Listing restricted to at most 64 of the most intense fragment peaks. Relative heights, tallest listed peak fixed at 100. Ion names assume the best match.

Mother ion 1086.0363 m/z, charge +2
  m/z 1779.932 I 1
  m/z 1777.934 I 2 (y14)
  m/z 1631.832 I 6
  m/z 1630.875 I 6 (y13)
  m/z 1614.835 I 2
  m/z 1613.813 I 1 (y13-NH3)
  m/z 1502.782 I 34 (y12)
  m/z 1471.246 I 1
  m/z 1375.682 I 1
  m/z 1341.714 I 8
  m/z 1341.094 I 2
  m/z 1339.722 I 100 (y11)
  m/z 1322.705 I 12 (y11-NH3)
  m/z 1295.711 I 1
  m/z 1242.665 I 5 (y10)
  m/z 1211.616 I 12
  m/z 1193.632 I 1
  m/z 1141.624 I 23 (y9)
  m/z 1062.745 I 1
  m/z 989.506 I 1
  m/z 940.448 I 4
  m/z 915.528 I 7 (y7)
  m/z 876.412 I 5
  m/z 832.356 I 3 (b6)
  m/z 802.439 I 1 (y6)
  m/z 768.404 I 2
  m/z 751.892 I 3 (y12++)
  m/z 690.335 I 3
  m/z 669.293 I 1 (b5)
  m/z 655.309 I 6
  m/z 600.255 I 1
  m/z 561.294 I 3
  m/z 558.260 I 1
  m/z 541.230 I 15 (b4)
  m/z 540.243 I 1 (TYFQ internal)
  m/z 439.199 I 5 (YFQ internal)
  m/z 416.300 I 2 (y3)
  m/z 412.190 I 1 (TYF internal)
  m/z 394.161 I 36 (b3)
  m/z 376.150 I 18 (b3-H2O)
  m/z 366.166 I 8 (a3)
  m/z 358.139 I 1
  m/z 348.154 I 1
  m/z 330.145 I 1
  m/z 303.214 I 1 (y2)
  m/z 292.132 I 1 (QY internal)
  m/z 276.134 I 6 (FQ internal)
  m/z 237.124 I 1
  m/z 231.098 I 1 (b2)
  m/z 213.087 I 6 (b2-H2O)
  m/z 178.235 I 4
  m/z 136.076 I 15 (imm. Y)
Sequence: [Acetyl]-STYFQYPTPELQEELRK
Match probability: 0.99
PTMs: acetylation on the N-terminus; Elemental formula: C99H147N23O32; Monoisotopic mass: 2170.0582 Da; Precursor mass error: -0.1 ppm; Residues whose order the peaks leave open: S1-T2, P9-E10, Q12-E14, R16-K17

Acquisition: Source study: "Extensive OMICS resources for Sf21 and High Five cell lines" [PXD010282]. Species listed for the study: Spodoptera frugiperda and Trichoplusia ni. The sample: strain: High Five; material: cells; extract: tryptic peptides, high pH reversed-phase prefractionated; method: MaxQuant Andromeda peak list, HCD FTMS. The proteins underwent trypsin digestion. Multiply charged fragments may be listed at their singly charged m/z, since the data were charge-deconvoluted.